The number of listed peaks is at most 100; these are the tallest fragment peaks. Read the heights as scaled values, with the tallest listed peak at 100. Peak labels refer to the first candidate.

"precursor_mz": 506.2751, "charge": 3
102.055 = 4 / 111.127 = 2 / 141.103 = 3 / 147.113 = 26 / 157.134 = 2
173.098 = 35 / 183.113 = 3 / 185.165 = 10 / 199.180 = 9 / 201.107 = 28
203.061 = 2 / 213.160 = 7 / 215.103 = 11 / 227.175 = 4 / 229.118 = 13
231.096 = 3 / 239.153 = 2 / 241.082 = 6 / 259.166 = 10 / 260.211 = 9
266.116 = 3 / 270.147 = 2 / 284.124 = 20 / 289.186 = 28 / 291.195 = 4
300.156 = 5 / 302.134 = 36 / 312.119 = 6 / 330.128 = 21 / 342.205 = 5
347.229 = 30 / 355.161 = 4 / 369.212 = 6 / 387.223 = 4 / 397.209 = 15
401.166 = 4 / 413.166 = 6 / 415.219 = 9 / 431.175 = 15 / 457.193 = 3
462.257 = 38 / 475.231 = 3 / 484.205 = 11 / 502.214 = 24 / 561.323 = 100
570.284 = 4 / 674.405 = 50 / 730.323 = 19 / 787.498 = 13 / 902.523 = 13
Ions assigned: 147.11 -> y1; 347.23 -> y3; 462.26 -> y4; 561.32 -> y5; 674.41 -> y6; 787.50 -> y7; 902.52 -> y8; 302.13 -> b3; 431.18 -> b4; 502.21 -> b5; 730.32 -> b7; 284.12 -> b3-H2O; 413.17 -> b4-H2O; 484.21 -> b5-H2O; 185.17 -> internal IV-CO; 199.18 -> internal LI-CO; 213.16 -> internal IV; 215.10 -> internal VD; 227.18 -> internal LI; 229.12 -> internal LD; 300.16 -> internal ALD; 312.12 -> internal AEE-H2O; 330.13 -> internal AEE; 342.21 -> internal LDL; 401.17 -> internal AEEA; 415.22 -> internal IVDS; 102.06 -> immonium E
Best hit: TAEEALDLIVDSIK
Assignment confidence: almost certain
Modifications: none; Elemental formula: C66H113N15O25; Precursor error: +0.2 ppm; Backbone bonds with an ion: 10 of 13; Observed mass: 1515.803 Da; Residues whose order the peaks leave open: T1-E3, S12-I13

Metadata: Digestion of the proteins employed trypsin.